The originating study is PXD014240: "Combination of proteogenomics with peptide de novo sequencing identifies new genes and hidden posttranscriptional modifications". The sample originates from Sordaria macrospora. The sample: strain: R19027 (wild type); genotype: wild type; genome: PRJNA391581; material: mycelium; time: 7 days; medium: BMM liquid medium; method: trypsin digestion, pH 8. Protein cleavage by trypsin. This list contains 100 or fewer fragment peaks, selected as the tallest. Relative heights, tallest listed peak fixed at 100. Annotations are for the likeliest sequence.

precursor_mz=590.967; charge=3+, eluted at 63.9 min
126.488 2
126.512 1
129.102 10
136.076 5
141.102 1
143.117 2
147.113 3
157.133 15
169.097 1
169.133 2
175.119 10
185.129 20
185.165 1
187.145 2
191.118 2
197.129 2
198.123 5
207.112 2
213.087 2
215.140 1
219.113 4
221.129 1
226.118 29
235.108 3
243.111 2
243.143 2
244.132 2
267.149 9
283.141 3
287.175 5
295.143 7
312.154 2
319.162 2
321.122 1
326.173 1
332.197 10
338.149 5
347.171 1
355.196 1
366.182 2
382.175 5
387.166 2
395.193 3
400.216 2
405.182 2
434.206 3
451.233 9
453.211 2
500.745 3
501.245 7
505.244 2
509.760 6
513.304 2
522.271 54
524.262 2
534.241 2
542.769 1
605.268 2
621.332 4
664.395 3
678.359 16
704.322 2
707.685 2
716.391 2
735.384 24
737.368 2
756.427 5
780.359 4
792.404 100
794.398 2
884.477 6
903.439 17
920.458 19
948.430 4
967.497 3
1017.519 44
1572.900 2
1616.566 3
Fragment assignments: y1 175.119; y2 338.149; y3 451.233; y3²⁺ 226.118; y4 522.271; y6 678.359; y7 735.384; y8 792.404; y9 920.458; y10 1017.519; b2 185.129; b3 332.197; y2-NH3 321.122; y3-NH3 434.206; y4-NH3 505.244; y9-NH3 903.439; y10-NH3²⁺ 500.745; a2 157.133; int AF-CO 191.118; int FS-CO 207.112; int AF 219.113; int FS 235.108; int QGG 243.111; int FF-CO 267.149; int PQG 283.141; int FF 295.143; int AFF 366.182; int FFS 382.175; int AFFS 453.211
Sequences that fit:
- IAFFSSTPQGGGVALM[Dioxidation]R, 90%
Formula: C78H123N21O24S
Monoisotopic mass: 1769.8771 Da
Explained intensity: 76%
Cleavages seen: 11 of 16